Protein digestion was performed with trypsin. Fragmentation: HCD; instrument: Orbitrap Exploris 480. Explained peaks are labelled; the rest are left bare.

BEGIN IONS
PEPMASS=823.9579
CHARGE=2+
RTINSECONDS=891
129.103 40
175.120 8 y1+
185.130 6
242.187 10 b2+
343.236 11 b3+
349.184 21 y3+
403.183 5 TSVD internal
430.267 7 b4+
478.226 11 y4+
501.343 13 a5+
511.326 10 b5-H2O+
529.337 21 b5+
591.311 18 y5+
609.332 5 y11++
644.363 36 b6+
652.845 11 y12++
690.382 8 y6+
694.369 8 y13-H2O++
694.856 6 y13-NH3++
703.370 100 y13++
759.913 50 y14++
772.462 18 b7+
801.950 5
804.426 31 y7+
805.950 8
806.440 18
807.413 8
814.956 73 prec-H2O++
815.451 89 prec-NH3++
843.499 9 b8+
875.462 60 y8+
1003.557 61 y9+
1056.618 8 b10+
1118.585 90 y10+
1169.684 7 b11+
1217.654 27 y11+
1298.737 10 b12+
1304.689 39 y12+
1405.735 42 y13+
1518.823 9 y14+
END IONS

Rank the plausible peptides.
#1 KLTSVDKANVLESSR | very high

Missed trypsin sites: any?
It contains 2, located after K1 and K7.

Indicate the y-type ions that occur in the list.
y1, y3, y4, y5, y6, y7, y8, y9, y10, y11, y12, y13 and y14.

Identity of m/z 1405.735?
The ion y13+ accounts for m/z 1405.735: the last 13 residues (TSVDKANVLESSR), charge 1+.